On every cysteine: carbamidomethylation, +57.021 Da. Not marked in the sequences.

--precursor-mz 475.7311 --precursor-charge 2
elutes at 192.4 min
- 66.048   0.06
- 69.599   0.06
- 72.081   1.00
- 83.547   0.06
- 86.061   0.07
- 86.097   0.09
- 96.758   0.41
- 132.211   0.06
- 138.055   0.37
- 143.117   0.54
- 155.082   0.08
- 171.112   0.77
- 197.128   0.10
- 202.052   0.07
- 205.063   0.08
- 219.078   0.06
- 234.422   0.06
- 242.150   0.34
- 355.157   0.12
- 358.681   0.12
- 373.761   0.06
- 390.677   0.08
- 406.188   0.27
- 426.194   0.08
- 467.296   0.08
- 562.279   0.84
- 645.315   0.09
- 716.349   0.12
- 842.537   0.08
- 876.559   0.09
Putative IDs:
#1 VAAM[Oxidation]GVACR [99%]
PTMs: oxidation on M4; Molecular formula: C37H67N13O12S2; Cleavages seen: 5 of 8; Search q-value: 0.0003; Protein match: ERAP1-like C-terminal domain-containing protein (TRIADDRAFT_55462, B3RUY9); Precursor neutral mass: 949.448 Da; Order taken from the database: G5-V6, A7-R9
Fragment ions:
406.188 → y3
562.279 → y5
355.157 → y6²⁺
390.677 → y7²⁺
426.194 → y8²⁺
171.112 → b2
242.150 → b3
645.315 → y6-CH4SO
716.349 → y7-CH4SO
358.681 → y7-CH4SO²⁺
143.117 → a2
205.063 → internal-M[Oxidation]G
219.078 → internal-AM[Oxidation]
72.081 → imm V

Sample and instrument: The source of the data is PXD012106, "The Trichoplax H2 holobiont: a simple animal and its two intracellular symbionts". Species of origin: Trichoplax sp. H2. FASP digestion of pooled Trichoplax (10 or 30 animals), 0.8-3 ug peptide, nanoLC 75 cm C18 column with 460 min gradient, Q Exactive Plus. Conditions of this sample: material: whole animals. Enzyme: trypsin. Fragmentation mode: HCD.